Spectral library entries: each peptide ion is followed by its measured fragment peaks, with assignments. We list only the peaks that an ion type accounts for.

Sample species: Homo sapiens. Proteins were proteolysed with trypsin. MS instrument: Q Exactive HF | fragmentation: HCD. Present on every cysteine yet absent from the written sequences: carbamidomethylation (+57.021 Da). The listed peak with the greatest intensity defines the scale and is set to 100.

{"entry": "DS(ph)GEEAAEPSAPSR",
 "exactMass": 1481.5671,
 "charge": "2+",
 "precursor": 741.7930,
 "mz_values": [175.12, 201.09, 242.08, 342.18, 359.20, 371.12, 430.24, 500.16, 571.20, 614.33, 642.24, 725.36, 771.28, 814.41, 885.44, 1014.49],
 "intensity_values": [4, 3, 9, 4, 15, 16, 4, 12, 14, 100, 7, 4, 4, 34, 25, 20],
 "ion": ["y1", "EA internal", "b3-H3PO4", "y3-NH3", "y3", "b4-H3PO4", "y4", "b5-H3PO4", "b6-H3PO4", "y6", "b7-H3PO4", "y7-H2O", "b8-H3PO4", "y8", "y9", "y10"]}
P(correct): 0.99